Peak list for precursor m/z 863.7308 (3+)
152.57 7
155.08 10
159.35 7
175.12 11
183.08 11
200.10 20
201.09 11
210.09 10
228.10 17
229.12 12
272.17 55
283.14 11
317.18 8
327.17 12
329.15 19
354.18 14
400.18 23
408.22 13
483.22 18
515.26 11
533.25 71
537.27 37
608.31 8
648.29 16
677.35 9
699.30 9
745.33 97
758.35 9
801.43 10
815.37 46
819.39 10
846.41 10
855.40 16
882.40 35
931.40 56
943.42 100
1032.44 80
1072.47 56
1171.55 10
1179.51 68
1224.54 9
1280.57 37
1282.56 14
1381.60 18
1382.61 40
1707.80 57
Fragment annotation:
m/z 175.12: y1
m/z 272.17: y2
m/z 515.26: y4
m/z 758.35: y6
m/z 815.37: y7
m/z 943.42: y9
m/z 1072.47: y10
m/z 1171.55: y11
m/z 1707.80: y17
m/z 200.10: b2
m/z 329.15: b3
m/z 400.18: b4
m/z 882.40: b9
m/z 1282.56: y12-18
m/z 183.08: b2-17
m/z 283.14: PGQ internal
m/z 354.18: APGQ internal
m/z 408.22: PPAAA internal
m/z 537.27: PPAAAE internal
Best candidate: AQEAPGQAEPPAAAEVQ[+0.9840]GAGNENEPR
Confidence: 0.90
Formula: C106H165N33O43
Calculated monoisotopic mass: 2588.1739 Da
Error: -1.3 ppm
Cleavages seen: 12 of 25
From protein: Na(+)/H(+) exchange regulatory cofactor NHE-RF1 (NHERF1, O14745)
Position in protein: 113-138

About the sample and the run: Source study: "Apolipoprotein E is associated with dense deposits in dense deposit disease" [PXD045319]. Sample organism: Homo sapiens. The sample: material: laser-microdissected glomeruli (FFPE kidney biopsy). enzyme=trypsin.